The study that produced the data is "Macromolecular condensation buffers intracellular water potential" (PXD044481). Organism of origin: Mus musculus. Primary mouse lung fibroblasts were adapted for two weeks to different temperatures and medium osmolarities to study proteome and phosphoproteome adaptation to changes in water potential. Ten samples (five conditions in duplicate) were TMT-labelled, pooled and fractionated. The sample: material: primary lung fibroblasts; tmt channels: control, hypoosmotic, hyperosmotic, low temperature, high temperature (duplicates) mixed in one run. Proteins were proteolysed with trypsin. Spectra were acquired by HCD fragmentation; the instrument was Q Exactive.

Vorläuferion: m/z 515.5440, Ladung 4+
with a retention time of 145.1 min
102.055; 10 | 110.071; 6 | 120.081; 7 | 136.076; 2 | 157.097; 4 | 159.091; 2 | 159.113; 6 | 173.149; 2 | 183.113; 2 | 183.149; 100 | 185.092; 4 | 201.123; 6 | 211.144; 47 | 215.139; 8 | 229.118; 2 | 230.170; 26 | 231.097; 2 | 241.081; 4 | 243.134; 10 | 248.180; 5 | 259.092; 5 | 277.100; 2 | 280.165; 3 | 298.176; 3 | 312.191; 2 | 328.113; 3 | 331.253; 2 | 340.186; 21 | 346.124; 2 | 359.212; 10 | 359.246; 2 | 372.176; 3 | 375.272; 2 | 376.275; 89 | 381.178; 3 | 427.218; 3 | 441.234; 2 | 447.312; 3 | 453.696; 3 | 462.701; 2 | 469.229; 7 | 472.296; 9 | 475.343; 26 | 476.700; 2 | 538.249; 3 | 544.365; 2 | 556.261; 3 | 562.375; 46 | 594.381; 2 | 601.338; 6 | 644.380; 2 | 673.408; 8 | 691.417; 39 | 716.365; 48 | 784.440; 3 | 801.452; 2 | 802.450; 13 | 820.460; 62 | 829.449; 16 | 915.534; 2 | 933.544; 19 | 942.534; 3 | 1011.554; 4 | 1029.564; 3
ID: (tmt)-ELEDLLSPLEESVK(tmt)
Estimated confidence: secure
Modified residues: a TMT 6/10/11-plex tag on the N-terminus and a TMT 6/10/11-plex tag on K14
Calculated monoisotopic mass: 2058.1502 Da
Mass error: -1.6 ppm
Explained intensity: 92%
Bond coverage: 13 of 13
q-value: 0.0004
Taxon: Mus musculus
Measured neutral mass: 2058.147 Da
Order not fixed by the main ion series: none
Peak identities:
| m/z | ion |
|---|---|
| 102.055 | immonium E |
| 157.097 | internal SP-CO |
| 183.113 | internal LS-H2O |
| 183.149 | internal PL-CO |
| 185.092 | internal SP |
| 201.123 | internal LS |
| 211.144 | internal PL |
| 215.139 | internal LE-CO |
| 229.118 | internal DL |
| 230.170 | cleaved tag |
| 231.097 | internal EE-CO |
| 241.081 | internal EE-H2O |
| 243.134 | internal LE |
| 259.092 | internal EE |
| 280.165 | internal LSP-H2O |
| 298.176 | internal LSP |
| 328.113 | internal EES-H2O |
| 340.186 | internal PLE |
| 346.124 | internal EES |
| 359.212 | b1 |
| 359.246 | y1-NH3 |
| 372.176 | internal LEE |
| 376.275 | y1 |
| 427.218 | internal SPLE |
| 469.229 | internal PLEE |
| 472.296 | b2 |
| 475.343 | y2 |
| 544.365 | y3-H2O |
| 556.261 | internal PLEES |
| 562.375 | y3 |
| 601.338 | b3 |
| 673.408 | y4-H2O |
| 691.417 | y4 |
| 716.365 | b4 |
| 801.452 | a5 |
| 802.450 | y5-H2O |
| 820.460 | y5 |
| 829.449 | b5 |
| 915.534 | y6-H2O |
| 933.544 | y6 |
| 942.534 | b6 |
| 1011.554 | b7-H2O |
| 1029.564 | b7 |